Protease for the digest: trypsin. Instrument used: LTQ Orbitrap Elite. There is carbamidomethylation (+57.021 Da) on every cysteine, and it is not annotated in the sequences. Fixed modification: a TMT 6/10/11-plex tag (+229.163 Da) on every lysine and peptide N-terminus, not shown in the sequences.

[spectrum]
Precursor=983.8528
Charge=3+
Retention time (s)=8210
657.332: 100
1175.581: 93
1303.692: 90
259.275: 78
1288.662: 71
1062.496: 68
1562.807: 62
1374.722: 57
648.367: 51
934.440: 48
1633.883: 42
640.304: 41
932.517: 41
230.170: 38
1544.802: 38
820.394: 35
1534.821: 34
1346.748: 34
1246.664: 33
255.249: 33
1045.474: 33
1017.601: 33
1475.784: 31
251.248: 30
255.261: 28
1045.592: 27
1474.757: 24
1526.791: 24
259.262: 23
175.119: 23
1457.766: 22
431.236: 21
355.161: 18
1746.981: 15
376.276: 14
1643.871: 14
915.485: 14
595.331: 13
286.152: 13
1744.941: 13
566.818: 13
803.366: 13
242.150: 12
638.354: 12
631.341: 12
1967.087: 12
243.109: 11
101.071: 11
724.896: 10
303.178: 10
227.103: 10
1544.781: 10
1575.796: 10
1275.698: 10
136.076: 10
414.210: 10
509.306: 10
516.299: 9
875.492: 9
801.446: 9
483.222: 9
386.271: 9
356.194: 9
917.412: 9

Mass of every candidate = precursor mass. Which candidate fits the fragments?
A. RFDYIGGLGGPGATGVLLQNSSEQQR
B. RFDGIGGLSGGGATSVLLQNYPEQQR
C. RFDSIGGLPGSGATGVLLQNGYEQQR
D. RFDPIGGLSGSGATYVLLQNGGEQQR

Answer: B

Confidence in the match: almost certain
Peak labels:
101.071: imm(Q)
136.076: imm(Y)
175.119: y1
227.103: internal-PE
230.170: intact tag
242.150: internal-LQ
243.109: internal-QN
286.152: y2-NH3
303.178: y2
355.161: internal-PEQ
356.194: internal-LQN
386.271: b1
414.210: y3-NH3
431.236: y3
483.222: internal-PEQQ
566.818: b9 2+
595.331: b10 2+
631.341: b3-NH3
640.304: y5-NH3
648.367: b3
657.332: y5
801.446: b5-NH3
803.366: y6-NH3
820.394: y6
875.492: b6
915.485: b7-NH3
917.412: y7-NH3
932.517: b7
934.440: y7
1017.601: a8
1045.474: y8-NH3
1045.592: b8
1062.496: y8
1175.581: y9
1246.664: b11
1275.698: a12
1288.662: y10
1303.692: b12
1374.722: b13
1457.766: b14-H2O
1474.757: y12
1475.784: b14
1534.821: a15
1544.802: b15-H2O
1562.807: b15
1575.796: y13
1643.871: b16-H2O